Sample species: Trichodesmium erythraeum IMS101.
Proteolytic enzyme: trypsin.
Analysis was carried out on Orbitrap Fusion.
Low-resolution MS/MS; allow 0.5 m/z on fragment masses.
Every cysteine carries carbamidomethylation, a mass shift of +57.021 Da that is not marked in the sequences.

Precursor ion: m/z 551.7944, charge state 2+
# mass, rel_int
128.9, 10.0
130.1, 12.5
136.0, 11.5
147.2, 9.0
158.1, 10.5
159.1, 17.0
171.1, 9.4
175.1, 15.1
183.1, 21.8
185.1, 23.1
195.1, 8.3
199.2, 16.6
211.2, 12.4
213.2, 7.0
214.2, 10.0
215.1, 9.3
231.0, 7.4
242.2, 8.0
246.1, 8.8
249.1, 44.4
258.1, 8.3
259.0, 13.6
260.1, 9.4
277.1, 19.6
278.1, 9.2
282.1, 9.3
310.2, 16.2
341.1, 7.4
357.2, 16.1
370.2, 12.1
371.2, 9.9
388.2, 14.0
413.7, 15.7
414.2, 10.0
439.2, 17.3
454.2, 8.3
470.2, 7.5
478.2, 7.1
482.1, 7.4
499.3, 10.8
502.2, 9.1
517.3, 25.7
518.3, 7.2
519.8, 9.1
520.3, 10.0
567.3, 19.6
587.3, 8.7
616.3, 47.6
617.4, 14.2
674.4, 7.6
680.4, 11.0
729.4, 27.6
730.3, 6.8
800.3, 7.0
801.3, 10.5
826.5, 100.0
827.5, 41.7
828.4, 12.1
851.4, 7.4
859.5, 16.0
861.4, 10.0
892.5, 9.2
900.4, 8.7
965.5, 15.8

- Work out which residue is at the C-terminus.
  The residue is lysine (K).

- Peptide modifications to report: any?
  Yes, namely oxidation on M1.

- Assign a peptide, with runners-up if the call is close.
  M[+15.9949]EPIVEQLK [high, 99%]

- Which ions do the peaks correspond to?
  y1 147.2 | y2 260.1 | y3 388.2 | y4 517.3 | y5 616.3 | y6 729.4 | y7 826.5 | y7^2 413.7 | y8^2 478.2 | b2 277.1 | y2-H2O 242.2 | y3-H2O 370.2 | b2-H2O 259.0 | b4-NH3 470.2 | a2 249.1 | y4 M+1 518.3 | y5 M+1 617.4 | y6 M+1 730.3 | y7 M+1 827.5

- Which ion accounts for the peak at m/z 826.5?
  m/z: 826.5 | Ion: y7 | Description: the last 7 residues (PIVEQLK), charge 1+